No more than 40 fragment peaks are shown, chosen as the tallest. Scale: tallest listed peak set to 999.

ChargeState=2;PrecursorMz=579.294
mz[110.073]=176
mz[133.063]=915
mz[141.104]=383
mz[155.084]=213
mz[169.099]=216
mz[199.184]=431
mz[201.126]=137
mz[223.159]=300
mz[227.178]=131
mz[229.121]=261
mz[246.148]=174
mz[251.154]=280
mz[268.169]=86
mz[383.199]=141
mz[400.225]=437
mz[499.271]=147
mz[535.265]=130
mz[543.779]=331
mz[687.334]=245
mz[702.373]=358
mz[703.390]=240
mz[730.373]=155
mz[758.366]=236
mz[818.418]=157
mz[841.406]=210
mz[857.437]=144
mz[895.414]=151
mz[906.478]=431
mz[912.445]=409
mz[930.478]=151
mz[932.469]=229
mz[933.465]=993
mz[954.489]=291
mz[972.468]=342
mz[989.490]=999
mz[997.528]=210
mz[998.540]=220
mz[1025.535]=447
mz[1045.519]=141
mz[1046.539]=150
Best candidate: APGNDRFPGLN
Assignment confidence: firm
Molecular formula: C50H76N16O16 | Theoretical neutral mass: 1156.5625 Da | Intensity explained: 62% | Protein: Dedicator of cytokinesis protein 8 (DOCK8, Q8NF50) | Observed mass: 1156.573 Da | Order not shown by the fragments: R6-F7, P8-G9
Explained peaks: y9 989.49; y1 133.06; b10 1025.54; y4 400.23; b9 912.45; a2 141.10; y9-17 972.47; y10^2+ 543.78; y2-17 229.12; int. PGNDRF 687.33; y6 703.39; b7 758.37; y8 932.47; a10 13C 998.54; b2 169.10; int. PG 155.08; a10 997.53; y2 246.15; y7 818.42; a7 730.37; b9-17 895.41; y4-17 383.20; y10-17^2+ 535.27; int. PGL 268.17

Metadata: The biological source of the sample is Homo sapiens. Fragmentation mode: HCD.